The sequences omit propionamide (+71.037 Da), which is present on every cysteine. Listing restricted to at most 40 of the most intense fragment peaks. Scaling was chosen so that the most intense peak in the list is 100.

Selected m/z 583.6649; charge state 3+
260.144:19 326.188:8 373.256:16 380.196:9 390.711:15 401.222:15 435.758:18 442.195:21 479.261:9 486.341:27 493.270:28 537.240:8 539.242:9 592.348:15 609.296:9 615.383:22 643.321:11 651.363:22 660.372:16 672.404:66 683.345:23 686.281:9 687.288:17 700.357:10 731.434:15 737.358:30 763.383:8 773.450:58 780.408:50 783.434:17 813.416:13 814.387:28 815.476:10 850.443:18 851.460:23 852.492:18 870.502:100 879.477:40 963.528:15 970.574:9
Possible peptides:
1) CLLLHEVPTGEIVVR	firm, 99%
Modifications: only the fixed ones
Calculated mass: 1747.9655 Da
Share of listed intensity explained: 60%
Bond coverage: 10 of 14
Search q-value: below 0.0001
Residues the ladder does not order: C1-L2, L4-H5, V13-R15
Matched peaks: 870.502 is y8 | 672.404 is y6 | 773.450 is y7 | 780.408 is b6 | 879.477 is b7 | 486.341 is y4 | 615.383 is y5 | 651.363 is b5 | 260.144 is a2 | 852.492 is y8-H2O | 435.758 is y8++ | 373.256 is y3 | 390.711 is b6++ | 731.434 is y13++ | 401.222 is b3 | 479.261 is internal LHEV | 380.196 is internal LHE | 326.188 is b5++

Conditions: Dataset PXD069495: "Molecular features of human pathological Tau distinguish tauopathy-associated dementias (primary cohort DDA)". Sample from Homo sapiens. Conditions of this sample: material: cerebral cortex; clinical group: chronic traumatic encephalopathy; extract: sarkosyl-insoluble fraction. enzyme=trypsin. Acquisition was done on timsTOF Pro.